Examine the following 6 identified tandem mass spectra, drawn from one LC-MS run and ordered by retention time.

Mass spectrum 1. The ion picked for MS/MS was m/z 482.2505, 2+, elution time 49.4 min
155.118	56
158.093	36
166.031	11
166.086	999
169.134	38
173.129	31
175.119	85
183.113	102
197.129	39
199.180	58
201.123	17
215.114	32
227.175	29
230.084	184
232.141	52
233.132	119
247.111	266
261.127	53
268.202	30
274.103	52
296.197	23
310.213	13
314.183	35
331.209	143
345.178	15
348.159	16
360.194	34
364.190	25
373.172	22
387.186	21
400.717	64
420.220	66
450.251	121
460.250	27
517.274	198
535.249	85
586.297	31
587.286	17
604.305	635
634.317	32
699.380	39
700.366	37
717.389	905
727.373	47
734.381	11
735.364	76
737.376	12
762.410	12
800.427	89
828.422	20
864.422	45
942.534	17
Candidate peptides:
- VM[Oxidation]LSGEVGR: confident
Share of listed intensity explained: 63%
Protein's organism: Pseudomonas aeruginosa
Residues whose order the peaks leave open: none
Fragment matches:
* 158.09 = y1-NH3
* 173.13 = int(LS-CO)
* 175.12 = y1
* 183.11 = b2-CH4SO
* 201.12 = int(LS)
* 215.11 = y2-NH3
* 232.14 = y2
* 233.13 = int(M[Oxidation]L-CO)
* 247.11 = b2
* 261.13 = int(M[Oxidation]L)
* 274.10 = int(SGE)
* 296.20 = b3-CH4SO
* 314.18 = y3-NH3
* 331.21 = y3
* 348.16 = int(M[Oxidation]LS)
* 360.19 = b3
* 373.17 = int(SGEV)
* 387.19 = int(LSGE)
* 450.25 = prec-CH4SO²⁺
* 460.25 = y4
* 517.27 = y5
* 586.30 = y6-H2O
* 604.31 = y6
* 699.38 = y7-H2O
* 700.37 = y7-NH3
* 717.39 = y7
* 800.43 = y8-CH4SO
* 864.42 = y8

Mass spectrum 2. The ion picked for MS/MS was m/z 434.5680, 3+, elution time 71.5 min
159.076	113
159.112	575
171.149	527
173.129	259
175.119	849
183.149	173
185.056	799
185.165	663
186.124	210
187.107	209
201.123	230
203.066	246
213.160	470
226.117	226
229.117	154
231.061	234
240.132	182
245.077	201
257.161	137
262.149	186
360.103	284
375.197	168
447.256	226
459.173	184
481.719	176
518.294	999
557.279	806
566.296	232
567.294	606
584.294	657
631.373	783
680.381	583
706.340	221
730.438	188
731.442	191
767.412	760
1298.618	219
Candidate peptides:
- DDEVIVIAGKDK: confident
Share of listed intensity explained: 24%
Protein's organism: Pseudomonas aeruginosa
Residues whose order the peaks leave open: I5-V6, G9-K12
Fragment matches:
* 187.11 = y3-NH3²⁺
* 203.07 = a2
* 231.06 = b2
* 257.16 = int(AGK)
* 360.10 = b3
* 447.26 = y4
* 459.17 = b4
* 518.29 = y5
* 631.37 = y6

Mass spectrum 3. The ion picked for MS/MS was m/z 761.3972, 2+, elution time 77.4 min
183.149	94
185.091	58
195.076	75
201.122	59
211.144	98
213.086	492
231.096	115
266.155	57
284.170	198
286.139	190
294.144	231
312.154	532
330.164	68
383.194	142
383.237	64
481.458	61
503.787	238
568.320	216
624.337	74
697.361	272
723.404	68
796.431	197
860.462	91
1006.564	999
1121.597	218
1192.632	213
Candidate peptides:
- ETVADPLVEGQVHK: confident
Share of listed intensity explained: 87%
Protein's organism: Pseudomonas aeruginosa
Residues whose order the peaks leave open: E1-T2, P6-L7, G10-Q11, H13-K14
Fragment matches:
* 183.15 = int(PL-CO)
* 201.12 = int(TV)
* 211.14 = int(PL)
* 213.09 = b2-H2O
* 231.10 = b2
* 284.17 = y2
* 286.14 = int(VAD)
* 312.15 = b3-H2O
* 330.16 = b3
* 383.19 = b4-H2O
* 383.24 = y3
* 503.79 = y9²⁺
* 568.32 = y5
* 624.34 = int(PLVEGQ)
* 697.36 = y6
* 796.43 = y7
* 1006.56 = y9
* 1121.60 = y10
* 1192.63 = y11

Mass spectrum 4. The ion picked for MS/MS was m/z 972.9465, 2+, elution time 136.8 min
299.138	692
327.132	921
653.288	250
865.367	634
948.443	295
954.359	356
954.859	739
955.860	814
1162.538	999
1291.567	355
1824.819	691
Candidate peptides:
- YYVLDEPSIPDAEYDR: probable
Share of listed intensity explained: 57%
Protein's organism: Pseudomonas aeruginosa
Residues whose order the peaks leave open: V3-D5, P7-I9, P10-D11, A12-R16
Fragment matches:
* 299.14 = a2
* 327.13 = b2
* 653.29 = y5
* 865.37 = y7
* 1162.54 = y10
* 1291.57 = y11

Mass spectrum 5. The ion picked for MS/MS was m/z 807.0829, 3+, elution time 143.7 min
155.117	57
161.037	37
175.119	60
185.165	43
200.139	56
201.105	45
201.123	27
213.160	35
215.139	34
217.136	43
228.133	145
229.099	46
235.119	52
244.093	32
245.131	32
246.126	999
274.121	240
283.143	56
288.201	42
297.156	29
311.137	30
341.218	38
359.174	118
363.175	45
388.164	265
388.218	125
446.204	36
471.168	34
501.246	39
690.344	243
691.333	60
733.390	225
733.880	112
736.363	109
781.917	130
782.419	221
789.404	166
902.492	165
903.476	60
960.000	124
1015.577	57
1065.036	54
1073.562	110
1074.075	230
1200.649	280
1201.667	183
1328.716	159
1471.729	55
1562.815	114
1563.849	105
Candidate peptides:
- C[Carbamidomethyl]INLLENPHQGQILVSGEELR: confident
Share of listed intensity explained: 70%
Protein's organism: Pseudomonas aeruginosa
Residues whose order the peaks leave open: C1-I2, L5-N7, G11-Q12, S16-E19
Fragment matches:
* 175.12 = y1
* 185.17 = int(LV-CO)
* 200.14 = int(IN-CO)
* 213.16 = int(LV)
* 228.13 = int(IN)
* 235.12 = int(PH)
* 244.09 = int(EN)
* 246.13 = a2
* 274.12 = b2
* 288.20 = y2
* 341.22 = int(INL)
* 363.18 = int(PHQ)
* 388.16 = b3
* 501.25 = b4
* 690.34 = y6
* 733.39 = y13²⁺
* 781.92 = y14²⁺
* 782.42 = y14²⁺ 13C
* 789.40 = y7
* 902.49 = y8
* 960.00 = y17²⁺
* 1015.58 = y9
* 1073.56 = y19²⁺
* 1200.65 = y11
* 1328.72 = y12
* 1562.82 = y14

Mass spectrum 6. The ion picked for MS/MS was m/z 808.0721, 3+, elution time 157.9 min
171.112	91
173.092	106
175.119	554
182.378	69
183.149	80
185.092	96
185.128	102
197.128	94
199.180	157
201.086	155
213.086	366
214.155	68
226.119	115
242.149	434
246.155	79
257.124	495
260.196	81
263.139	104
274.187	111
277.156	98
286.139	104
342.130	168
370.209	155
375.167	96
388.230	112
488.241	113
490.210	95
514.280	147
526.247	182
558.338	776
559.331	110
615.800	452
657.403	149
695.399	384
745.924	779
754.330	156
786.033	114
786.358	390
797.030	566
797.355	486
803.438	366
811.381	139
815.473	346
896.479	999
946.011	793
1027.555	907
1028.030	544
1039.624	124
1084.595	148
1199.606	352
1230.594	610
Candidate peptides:
- AEPLEADDGLVLGDPDSAVGLAAAR: probable
Share of listed intensity explained: 31%
Protein's organism: Pseudomonas aeruginosa
Residues whose order the peaks leave open: A1-E2, P3-L12, G13-D14, P15-D16, S17-A18, G20-L21
Fragment matches:
* 173.09 = a2
* 175.12 = y1
* 201.09 = b2
* 242.15 = int(GLA)
* 246.16 = y2
* 286.14 = int(DGL)
* 388.23 = y4
* 514.28 = y11²⁺
* 526.25 = int(PLEAD)
* 558.34 = y6
* 657.40 = y7
* 815.47 = y9
* 1027.56 = y11
* 1199.61 = y13

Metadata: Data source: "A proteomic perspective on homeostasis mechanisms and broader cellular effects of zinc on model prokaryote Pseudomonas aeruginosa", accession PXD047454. Organism of origin: Pseudomonas aeruginosa PAO1. The sample: material: cells; medium: M9 minimal medium; time: 16 h (mid-log phase). The protease used was trypsin. The instrument in this experiment was Q Exactive.